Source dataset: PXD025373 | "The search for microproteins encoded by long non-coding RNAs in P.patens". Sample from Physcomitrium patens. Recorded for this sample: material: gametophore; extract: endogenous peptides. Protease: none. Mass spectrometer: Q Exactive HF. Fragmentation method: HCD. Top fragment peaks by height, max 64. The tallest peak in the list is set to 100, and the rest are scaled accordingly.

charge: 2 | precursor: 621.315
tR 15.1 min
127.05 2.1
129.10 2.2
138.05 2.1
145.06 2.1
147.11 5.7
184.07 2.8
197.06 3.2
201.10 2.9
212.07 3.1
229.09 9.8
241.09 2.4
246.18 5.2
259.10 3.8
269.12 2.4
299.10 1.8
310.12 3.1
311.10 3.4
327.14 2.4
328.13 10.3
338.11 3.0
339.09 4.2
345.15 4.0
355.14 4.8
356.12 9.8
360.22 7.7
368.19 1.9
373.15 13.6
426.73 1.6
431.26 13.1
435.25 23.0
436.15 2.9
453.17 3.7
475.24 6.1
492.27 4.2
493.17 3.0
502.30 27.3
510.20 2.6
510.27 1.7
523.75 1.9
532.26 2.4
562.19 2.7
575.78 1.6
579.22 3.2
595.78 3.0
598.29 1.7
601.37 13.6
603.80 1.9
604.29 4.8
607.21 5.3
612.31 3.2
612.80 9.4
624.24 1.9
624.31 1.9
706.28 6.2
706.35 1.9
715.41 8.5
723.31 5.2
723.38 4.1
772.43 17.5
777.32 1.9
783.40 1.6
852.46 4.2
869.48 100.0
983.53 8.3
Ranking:
  GSNNPGNVAANVK [0.99]
PTMs: none; Theoretical neutral mass: 1240.6160 Da; Explained intensity: 77%; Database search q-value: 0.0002; Neutral mass: 1240.615 Da; Order not shown by the fragments: G1-S2
Assigned peaks: 127.05 b2-H2O, 129.10 y1-H2O, 145.06 b2, 147.11 y1, 201.10 NN-CO internal, 229.09 NN internal, 241.09 b3-H2O, 246.18 y2, 259.10 b3, 269.12 NPG internal, 345.15 a4, 355.14 b4-H2O, 356.12 b4-NH3, 360.22 y3, 368.19 PGNV internal, 373.15 b4, 426.73 y9-NH3++, 431.26 y4, 435.25 y9++, 453.17 b5-NH3, 492.27 y10++, 502.30 y5, 510.20 b6-NH3, 510.27 PGNVAA internal, 601.37 y6, 612.31 precursor-H2O++, 612.80 precursor-NH3++, 624.24 b7-NH3, 715.41 y7, 723.31 b8-NH3, 772.43 y8, 852.46 y9-NH3, 869.48 y9, 983.53 y10